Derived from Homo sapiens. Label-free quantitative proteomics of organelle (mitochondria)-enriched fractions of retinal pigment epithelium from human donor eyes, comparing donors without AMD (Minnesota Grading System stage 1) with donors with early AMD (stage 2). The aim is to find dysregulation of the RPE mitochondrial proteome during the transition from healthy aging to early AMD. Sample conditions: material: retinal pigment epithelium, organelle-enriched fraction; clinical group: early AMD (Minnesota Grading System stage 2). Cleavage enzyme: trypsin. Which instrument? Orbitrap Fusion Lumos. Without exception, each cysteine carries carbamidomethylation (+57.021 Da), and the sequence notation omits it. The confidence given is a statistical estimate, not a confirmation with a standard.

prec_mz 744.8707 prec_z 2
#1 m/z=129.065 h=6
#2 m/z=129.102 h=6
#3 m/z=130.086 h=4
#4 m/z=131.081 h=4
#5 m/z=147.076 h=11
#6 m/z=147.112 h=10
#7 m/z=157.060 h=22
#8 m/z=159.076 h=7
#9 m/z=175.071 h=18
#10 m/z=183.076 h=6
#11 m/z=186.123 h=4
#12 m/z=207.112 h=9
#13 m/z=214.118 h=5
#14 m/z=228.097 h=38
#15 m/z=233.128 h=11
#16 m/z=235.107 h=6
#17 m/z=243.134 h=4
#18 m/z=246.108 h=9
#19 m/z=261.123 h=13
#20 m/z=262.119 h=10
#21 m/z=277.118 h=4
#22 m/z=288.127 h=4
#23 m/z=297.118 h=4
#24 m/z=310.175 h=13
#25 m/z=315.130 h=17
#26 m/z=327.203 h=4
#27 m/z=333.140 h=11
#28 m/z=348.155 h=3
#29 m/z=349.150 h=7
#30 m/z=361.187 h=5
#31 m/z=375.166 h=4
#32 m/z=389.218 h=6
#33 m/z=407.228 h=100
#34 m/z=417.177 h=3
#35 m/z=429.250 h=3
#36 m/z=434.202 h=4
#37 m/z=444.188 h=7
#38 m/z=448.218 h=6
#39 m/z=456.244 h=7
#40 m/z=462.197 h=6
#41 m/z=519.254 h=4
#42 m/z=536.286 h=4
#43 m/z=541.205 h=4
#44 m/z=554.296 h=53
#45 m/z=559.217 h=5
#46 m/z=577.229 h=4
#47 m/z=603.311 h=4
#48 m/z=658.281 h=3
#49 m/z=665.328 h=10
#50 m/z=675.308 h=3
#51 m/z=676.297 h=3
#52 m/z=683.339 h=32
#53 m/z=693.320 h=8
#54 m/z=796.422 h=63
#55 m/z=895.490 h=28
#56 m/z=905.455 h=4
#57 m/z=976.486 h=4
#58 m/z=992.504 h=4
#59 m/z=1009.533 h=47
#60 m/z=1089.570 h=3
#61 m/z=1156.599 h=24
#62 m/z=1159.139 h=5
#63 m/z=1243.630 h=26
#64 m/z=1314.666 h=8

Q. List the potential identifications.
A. SSASFNVIEFPYK
Probability correct: 99%

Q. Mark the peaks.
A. y1-H2O 129.102 | y1-NH3 130.086 | internal-SA-CO 131.081 | a2 147.076 | y1 147.112 | b2-H2O 157.060 | internal-SA 159.076 | b2 175.071 | internal-NV-CO 186.123 | internal-SF-CO 207.112 | internal-NV 214.118 | b3-H2O 228.097 | internal-PY-CO 233.128 | internal-SF 235.107 | internal-IE 243.134 | b3 246.108 | internal-PY 261.123 | internal-FN 262.119 | internal-EF 277.118 | y2 310.175 | b4-H2O 315.130 | internal-NVI 327.203 | b4 333.140 | internal-SFN 349.150 | internal-FNV 361.187 | y3-H2O 389.218 | y3 407.228 | internal-SFNV 448.218 | internal-NVIE 456.244 | b5-H2O 462.197 | y4-H2O 536.286 | y4 554.296 | b6-NH3 577.229 | y5-H2O 665.328 | b7-H2O 675.308 | b7-NH3 676.297 | y5 683.339 | b7 693.320 | y6 796.422 | y7 895.490 | y8-NH3 992.504 | y8 1009.533 | y9 1156.599 | y10 1243.630 | y11 1314.666

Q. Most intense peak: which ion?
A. For m/z 407.228, the assignment is y3: the last 3 residues (PYK), charge 1+.

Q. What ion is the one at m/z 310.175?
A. Ion y2 is the peak at m/z 310.175: the last 2 residues (YK), charge 1+.

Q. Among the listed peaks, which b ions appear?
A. b2, b3, b4 and b7.

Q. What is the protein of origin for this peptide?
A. Integrin alpha-V (ITGAV, P06756), residues 952 to 964.